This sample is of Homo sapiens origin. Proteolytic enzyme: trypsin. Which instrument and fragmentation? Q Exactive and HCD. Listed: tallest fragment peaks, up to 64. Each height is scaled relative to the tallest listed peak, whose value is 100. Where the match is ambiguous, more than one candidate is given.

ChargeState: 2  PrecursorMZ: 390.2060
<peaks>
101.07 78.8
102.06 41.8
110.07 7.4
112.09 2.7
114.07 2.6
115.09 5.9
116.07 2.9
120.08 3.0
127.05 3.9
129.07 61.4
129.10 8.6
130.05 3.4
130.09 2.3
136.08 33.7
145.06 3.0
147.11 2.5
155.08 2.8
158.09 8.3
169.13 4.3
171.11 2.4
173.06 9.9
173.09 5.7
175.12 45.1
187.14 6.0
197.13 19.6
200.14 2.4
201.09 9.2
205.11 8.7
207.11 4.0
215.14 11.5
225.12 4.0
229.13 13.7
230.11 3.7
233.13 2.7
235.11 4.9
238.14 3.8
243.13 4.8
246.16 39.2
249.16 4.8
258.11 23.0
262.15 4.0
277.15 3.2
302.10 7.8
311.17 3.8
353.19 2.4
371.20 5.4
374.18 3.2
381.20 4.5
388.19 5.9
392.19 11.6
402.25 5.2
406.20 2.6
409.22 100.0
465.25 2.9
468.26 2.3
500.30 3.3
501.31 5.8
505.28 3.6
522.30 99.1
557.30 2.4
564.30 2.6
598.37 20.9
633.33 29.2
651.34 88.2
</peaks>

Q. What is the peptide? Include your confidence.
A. GAELYAR, near certain

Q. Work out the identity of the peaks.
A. 175.12: y(1), 246.16: y(2), 409.22: y(3), 522.30: y(4), 651.34: y(5), 129.07: b(2), 258.11: b(3), 158.09: y(1)-NH3, 229.13: y(2)-NH3, 392.19: y(3)-NH3, 505.28: y(4)-NH3, 633.33: y(5)-H2O, 101.07: a(2), 230.11: a(3), 381.20: precursor-H2O^2, 173.09: int AE-CO, 201.09: int AE, 207.11: int YA-CO, 215.14: int EL-CO, 225.12: int EL-H2O, 235.11: int YA, 243.13: int EL, 249.16: int LY-CO, 277.15: int LY, 388.19: int ELY-H2O, 406.20: int ELY, 102.06: imm(E), 112.09: imm(R-NH3), 136.08: imm(Y)
Another precursor seems to contribute: NKQPTPVNIR, charge 3, m/z 389.56; its peaks: 371.20: b(3), 402.25: y(3), 468.26: b(4), 501.31: y(4), 598.37: y(5)